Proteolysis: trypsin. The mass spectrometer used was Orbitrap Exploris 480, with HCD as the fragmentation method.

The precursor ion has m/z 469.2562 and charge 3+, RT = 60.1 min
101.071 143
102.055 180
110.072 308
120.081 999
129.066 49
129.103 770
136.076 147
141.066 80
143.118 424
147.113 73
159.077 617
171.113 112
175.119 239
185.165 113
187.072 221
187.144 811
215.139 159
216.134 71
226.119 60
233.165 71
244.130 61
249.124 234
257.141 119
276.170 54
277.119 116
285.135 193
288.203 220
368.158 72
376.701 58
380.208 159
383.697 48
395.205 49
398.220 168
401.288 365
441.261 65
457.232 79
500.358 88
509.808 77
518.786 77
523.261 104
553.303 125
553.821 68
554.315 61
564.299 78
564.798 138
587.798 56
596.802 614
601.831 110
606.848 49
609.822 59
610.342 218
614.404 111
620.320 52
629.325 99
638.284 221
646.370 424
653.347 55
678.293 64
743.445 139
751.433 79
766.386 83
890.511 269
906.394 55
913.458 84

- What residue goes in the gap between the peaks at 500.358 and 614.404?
  The observed gap, 114.046, agrees with the residue mass of asparagine (N), 114.043.

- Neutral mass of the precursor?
  By the relation M = (m/z − 1.00728) × 3, M is 1404.747 Da.

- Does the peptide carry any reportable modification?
  No, none.

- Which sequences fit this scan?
  DANSKFENVILR (99%)

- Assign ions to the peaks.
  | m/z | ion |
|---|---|
| 120.081 | imm. F |
| 159.077 | a2 |
| 401.288 | y3 |
| 890.511 | y7 |
| 175.119 | y1 |
| 187.072 | b2 |
| 288.203 | y2 |
| 610.342 | y10^2+ |
| 102.055 | imm. E |
| 743.445 | y6 |
| 614.404 | y5 |
| 601.831 | y10-17^2+ |
| 500.358 | y4 |
| 509.808 | y8^2+ |
| 906.394 | b8 |

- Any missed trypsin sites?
  The count is 1, after K5.